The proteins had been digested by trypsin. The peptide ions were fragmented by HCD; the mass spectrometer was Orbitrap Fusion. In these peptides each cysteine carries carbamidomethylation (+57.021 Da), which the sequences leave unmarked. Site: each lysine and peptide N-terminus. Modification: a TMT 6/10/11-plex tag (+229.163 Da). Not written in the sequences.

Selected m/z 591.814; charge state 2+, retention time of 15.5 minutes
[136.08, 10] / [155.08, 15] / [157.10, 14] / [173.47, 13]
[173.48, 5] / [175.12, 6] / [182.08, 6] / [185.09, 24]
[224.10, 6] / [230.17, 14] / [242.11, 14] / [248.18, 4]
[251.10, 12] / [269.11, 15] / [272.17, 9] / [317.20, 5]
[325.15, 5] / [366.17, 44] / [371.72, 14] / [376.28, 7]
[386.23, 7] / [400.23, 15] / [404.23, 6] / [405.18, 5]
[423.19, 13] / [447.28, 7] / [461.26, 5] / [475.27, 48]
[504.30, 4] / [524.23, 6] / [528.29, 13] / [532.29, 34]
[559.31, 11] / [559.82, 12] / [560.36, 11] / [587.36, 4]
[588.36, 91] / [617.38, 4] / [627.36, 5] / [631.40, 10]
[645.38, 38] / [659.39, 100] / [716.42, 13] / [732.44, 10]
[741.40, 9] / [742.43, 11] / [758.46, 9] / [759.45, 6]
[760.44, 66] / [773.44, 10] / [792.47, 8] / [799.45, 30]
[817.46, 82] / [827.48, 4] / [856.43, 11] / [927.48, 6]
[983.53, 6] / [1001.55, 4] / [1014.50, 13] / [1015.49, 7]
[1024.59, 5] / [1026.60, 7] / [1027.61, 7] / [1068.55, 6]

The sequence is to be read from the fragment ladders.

The precursor at m/z 591.814, charge 2+, has a neutral mass of 1181.613 Da.

y ions: C-terminus first, starting mass water plus a proton (19.018):
y1 182.08: +163.06 = Y
y2 269.11: +87.03 = S
y3 366.17: +97.06 = P
y4 423.19: +57.02 = G
y5 524.23: +101.04 = T
Interval from the last y ion to the full peptide (MH+): 658.39 = a stretch of undetermined residues

Start at 1.007 (a proton) and follow the b series from the N-terminus:
b1 317.20: +316.19 = S with the terminal +229.16
b2 404.23: +87.03 = S
b3 475.27: +71.04 = A
b4 588.36: +113.09 = L/I
b5 659.39: +71.03 = A
b6 760.44: +101.05 = T
b7 817.46: +57.02 = G
b9 1001.55: +184.09 = possibly P + S (order not shown)
(MH+ - H2O) less the final b ion: 163.06 = Y

Peptide: SSALATGPSY | calculated mass: 1181.613 Da. Note that the steps do not separate L from I.

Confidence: 0.99
Explained peaks: immonium Y 136.08, GP internal 155.08, PS-28 internal 157.10, y_1 182.08, PS internal 185.09, GPS-18 internal 224.10, tag ion 230.17, GPS internal 242.11, y_2-18 251.10, y_2 269.11, b_1 317.20, y_3 366.17, b_2 404.23, y_4-18 405.18, y_4 423.19, a_3 447.28, b_3 475.27, y_5 524.23, a_4 560.36, b_4 588.36, a_5 631.40, b_5 659.39, a_6 732.44, b_6-18 742.43, b_6 760.44, b_7-18 799.45, b_7 817.46, b_9-18 983.53, b_9 1001.55